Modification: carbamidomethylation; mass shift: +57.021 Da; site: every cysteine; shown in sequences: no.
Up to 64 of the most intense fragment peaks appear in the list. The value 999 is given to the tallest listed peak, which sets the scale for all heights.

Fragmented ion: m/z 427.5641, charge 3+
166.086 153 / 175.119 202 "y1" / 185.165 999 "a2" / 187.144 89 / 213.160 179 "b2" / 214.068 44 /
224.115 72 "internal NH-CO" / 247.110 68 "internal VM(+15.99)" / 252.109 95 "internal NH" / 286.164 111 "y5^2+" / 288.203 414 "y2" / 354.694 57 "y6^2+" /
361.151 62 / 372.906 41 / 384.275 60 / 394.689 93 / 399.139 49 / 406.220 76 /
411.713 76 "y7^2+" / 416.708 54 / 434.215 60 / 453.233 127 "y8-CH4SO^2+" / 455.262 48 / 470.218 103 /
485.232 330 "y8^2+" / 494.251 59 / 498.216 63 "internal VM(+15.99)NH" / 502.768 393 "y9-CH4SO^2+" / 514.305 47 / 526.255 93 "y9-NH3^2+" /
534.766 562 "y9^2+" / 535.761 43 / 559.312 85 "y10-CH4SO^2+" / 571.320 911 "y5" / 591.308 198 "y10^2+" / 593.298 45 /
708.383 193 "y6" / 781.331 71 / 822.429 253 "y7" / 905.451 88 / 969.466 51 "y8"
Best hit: VIVM(+15.99)NHPGEIR
How sure: 0.99
Formula: C55H93N17O16S | Bonds covered: 8 of 10 | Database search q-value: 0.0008 | Source protein: Elongation factor 1-alpha (RvY_12370-1, A0A1D1VJB8) | Position in protein: 344-354

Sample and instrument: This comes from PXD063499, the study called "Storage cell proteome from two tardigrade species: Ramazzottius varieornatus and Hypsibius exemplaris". The study's record names Ramazzottius varieornatus and Hypsibius exemplaris. Recorded for this sample: material: storage cells; treatment: starved 48 h. Protease for the digest: trypsin. Setup: Orbitrap Exploris 480, HCD.